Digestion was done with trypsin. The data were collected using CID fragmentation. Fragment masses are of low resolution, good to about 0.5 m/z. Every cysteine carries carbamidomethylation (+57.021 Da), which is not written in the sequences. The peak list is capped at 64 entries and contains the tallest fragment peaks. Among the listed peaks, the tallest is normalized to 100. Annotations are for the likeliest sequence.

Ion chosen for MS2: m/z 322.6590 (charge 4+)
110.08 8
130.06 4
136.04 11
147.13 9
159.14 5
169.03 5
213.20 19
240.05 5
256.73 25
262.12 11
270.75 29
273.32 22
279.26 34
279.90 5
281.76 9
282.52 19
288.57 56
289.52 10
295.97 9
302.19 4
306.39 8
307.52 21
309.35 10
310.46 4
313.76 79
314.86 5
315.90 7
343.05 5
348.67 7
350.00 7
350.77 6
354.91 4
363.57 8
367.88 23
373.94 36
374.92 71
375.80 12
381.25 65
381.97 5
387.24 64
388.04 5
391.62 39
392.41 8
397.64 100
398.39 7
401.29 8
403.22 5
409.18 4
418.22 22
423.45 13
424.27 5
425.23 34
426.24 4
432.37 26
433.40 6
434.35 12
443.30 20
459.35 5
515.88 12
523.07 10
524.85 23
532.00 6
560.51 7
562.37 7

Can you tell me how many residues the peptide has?
The peptide has 11 residues.

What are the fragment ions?
147.13 = y1, 262.12 = y2, 425.23 = y3, 213.20 = y3++, 281.76 = y4++, 374.92 = y6++, 443.30 = y7++, 524.85 = y8++, 560.51 = y9++, 397.64 = y10+++, 169.03 = b2, 240.05 = b3, 403.22 = b4, 270.75 = b5++, 363.57 = b7++, 432.37 = b8++, 288.57 = b8+++, 381.25 = b10+++, 423.45 = b8-H2O++, 110.08 = Imm-H, 136.04 = Imm-Y, 426.24 = y3 isotope

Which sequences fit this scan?
1. PAAYHSVHYDK	almost certain, 99%

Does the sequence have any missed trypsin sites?
None were missed.

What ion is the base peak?
The annotation at m/z 397.64 is y10+++, which stands for the last 10 residues (AAYHSVHYDK), charge 3+.

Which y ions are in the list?
y1, y2, y3, y4, y6, y7, y8, y9 and y10.

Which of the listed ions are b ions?
b2, b3, b4, b5, b7, b8 and b10.